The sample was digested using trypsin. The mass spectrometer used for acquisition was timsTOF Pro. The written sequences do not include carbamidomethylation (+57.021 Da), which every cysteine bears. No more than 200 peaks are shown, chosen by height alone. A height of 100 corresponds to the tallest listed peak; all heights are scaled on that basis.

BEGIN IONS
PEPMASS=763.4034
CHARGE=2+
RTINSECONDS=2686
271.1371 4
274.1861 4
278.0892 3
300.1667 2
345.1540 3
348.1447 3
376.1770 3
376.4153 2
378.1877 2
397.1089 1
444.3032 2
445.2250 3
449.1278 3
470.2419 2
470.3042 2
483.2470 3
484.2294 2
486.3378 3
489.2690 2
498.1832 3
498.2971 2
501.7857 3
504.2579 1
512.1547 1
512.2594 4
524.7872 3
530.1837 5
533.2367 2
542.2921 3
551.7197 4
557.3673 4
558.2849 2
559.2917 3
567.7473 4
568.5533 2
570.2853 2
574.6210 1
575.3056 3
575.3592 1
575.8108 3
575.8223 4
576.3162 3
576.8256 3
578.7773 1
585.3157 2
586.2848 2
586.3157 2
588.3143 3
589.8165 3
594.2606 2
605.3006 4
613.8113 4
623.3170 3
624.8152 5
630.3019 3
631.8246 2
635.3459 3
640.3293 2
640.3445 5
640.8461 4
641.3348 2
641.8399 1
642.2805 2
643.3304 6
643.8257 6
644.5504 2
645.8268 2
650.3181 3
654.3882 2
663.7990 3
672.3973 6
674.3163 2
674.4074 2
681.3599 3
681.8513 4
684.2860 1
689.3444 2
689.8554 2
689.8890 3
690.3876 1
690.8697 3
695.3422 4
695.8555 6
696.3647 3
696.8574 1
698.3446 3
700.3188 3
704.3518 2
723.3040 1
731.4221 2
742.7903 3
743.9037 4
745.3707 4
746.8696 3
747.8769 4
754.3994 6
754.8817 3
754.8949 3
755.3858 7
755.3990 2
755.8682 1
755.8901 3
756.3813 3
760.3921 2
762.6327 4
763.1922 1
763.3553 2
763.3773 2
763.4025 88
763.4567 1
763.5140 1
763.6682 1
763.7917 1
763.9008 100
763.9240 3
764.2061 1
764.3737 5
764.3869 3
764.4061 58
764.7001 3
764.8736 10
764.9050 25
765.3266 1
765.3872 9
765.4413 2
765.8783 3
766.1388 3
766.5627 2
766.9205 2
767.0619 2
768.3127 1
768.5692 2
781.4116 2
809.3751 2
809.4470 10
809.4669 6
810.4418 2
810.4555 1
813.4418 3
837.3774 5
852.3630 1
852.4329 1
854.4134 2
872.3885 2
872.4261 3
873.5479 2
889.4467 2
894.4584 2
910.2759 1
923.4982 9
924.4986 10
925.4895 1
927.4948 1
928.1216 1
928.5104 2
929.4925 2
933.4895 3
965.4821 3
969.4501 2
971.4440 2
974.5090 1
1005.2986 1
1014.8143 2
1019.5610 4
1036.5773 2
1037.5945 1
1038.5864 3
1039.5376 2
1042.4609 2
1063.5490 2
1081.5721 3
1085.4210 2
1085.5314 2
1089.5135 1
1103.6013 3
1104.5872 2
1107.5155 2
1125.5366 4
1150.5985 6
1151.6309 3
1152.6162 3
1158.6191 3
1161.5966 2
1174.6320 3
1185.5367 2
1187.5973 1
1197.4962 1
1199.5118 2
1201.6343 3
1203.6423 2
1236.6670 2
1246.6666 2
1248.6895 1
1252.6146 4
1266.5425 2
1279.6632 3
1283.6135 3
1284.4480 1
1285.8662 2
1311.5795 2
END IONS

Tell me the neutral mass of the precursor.
1524.792 Da, which is the difference m/z − 1.00728 multiplied by 2.

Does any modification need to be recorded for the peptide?
The answer is no.

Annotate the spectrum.
mz,ion
274.1861,y2 +VR
486.3378,y4 +IV
557.3673,y5 +A
672.3973,y6 +D
809.4669,y7 +H
923.4982,y8 +N
1036.5773,y9 +L
575.8223,y10(2+) +N
1279.6632,y11 +E
640.3445,y11(2+)
689.8890,y12(2+) +V
854.4134,b7
969.4501,b8 +D
1252.6146,b11 +AIV
654.3882,y6-H2O
1019.5610,y9-NH3
631.8246,y11-NH3(2+)
681.3599,y12-NH3(2+)
586.2848,b5-NH3
700.3188,b6-NH3
837.3774,b7-NH3
754.3994,prec-H2O(2+)
754.8817,prec-NH3(2+)
763.4025,prec(2+)
640.8461,y11(2+) isotope
690.3876,y12(2+) isotope
754.8949,prec-H2O(2+) isotope
755.3990,prec-H2O(2+) 2nd isotope
924.4986,y8 isotope

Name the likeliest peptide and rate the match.
FVENLNHDAIVVR - 99%

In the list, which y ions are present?
y2, y4, y5, y6, y7, y8, y9, y10, y11 and y12.